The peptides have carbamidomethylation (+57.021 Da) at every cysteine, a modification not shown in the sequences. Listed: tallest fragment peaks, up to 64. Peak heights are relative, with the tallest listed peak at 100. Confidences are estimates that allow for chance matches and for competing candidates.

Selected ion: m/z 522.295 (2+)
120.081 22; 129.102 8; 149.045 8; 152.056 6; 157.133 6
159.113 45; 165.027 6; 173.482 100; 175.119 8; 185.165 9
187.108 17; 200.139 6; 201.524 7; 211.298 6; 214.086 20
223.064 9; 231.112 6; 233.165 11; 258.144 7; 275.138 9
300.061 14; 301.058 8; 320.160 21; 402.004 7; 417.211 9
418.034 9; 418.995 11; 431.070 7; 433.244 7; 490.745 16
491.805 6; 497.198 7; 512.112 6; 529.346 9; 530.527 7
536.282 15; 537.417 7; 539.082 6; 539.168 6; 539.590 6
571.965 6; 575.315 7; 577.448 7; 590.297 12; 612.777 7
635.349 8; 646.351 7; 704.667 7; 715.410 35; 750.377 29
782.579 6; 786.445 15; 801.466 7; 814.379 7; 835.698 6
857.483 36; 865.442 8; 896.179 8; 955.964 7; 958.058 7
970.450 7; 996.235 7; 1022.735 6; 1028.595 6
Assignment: SVAAGEQLLR
Conf.: 99%
Alternatives: none close
Molecular formula: C44H78N14O15 | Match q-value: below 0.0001 | From protein: SET domain-containing protein (CHLRE_16g681014v5, A0A2K3CVZ4) | Taxon: Chlamydomonas reinhardtii | Observed mass: 1042.575 Da | Residues the ladder does not order: S1-V2, G5-E6, Q7-L9
Fragment annotation: 159.113 = a2; 175.119 = y1; 187.108 = b2; 258.144 = b3; 529.346 = y4; 715.410 = y6; 786.445 = y7; 857.483 = y8

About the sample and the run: The material is from Chlamydomonas reinhardtii. Conditions of this sample: material: soluble secretome of mating gametes; extract: SDS-PAGE gel slice, tryptic digest. The proteins underwent trypsin digestion. Instrument and fragmentation method: Orbitrap Fusion, HCD.